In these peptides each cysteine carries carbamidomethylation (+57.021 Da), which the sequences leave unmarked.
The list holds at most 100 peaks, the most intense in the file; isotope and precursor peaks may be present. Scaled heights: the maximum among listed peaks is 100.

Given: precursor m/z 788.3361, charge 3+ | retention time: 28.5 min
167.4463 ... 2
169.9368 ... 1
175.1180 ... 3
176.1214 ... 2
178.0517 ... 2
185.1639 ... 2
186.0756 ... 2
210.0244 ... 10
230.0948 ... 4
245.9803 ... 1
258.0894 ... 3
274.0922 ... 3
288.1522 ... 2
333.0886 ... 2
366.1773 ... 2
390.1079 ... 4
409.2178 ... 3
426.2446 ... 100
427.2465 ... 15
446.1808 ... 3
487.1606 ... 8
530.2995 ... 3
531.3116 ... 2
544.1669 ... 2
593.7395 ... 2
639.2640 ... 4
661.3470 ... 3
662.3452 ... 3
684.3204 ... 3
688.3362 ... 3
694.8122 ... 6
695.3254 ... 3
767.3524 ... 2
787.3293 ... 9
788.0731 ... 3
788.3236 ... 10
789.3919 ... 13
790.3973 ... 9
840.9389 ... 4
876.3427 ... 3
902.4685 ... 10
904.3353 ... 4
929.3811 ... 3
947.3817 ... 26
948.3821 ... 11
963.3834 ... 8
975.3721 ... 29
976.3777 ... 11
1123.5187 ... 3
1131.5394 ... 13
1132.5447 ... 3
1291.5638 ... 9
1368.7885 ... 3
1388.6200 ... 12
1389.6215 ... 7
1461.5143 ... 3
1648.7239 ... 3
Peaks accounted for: 175.1180 y_1 | 426.2446 y_4 | 688.3362 y_6 | 902.4685 y_8 | 1131.5394 y_11 | 1291.5638 y_12 | 1388.6200 y_13 | 694.8122 y_13^2+ | 446.1808 b_3 | 904.3353 b_8 | 975.3721 b_9 | 1461.5143 b_14 | 409.2178 y_4-17 | 639.2640 b_6-18 | 876.3427 a_8 | 947.3817 a_9 | 230.0948 int. PC-28 | 258.0894 int. PC | 390.1079 int. CGGD | 487.1606 int. PCGGD | 427.2465 y_4 13C | 948.3821 a_9 13C | 976.3777 b_9 13C | 1132.5447 y_11 13C | 1389.6215 y_13 13C
Best candidate: ECRPGGSCAPCGGDLTFDPGPR
Estimated probability: 90%
Other possibilities: none
Modifications: only the fixed ones
Calculated mass: 2361.9889 Da
Precursor error: -1.0 ppm
Cleavages seen: 9 of 21
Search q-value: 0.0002
From protein: Ephrin type-B receptor 4 (EPHB4, P54760)
Residues: 363-384
Precursor neutral mass: 2361.986 Da
Residues whose order the peaks leave open: E1-R3, P4-C8, G12-D14, L15-T16, F17-D18, P19-P21

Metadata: The sample was obtained from Homo sapiens. Experimental condition: material: urine; time: within 72 hours of birth; extract: MStern Blotting tryptic digest. Peptides were generated by digestion with trypsin. The instrument was Q Exactive, and the fragmentation method was HCD.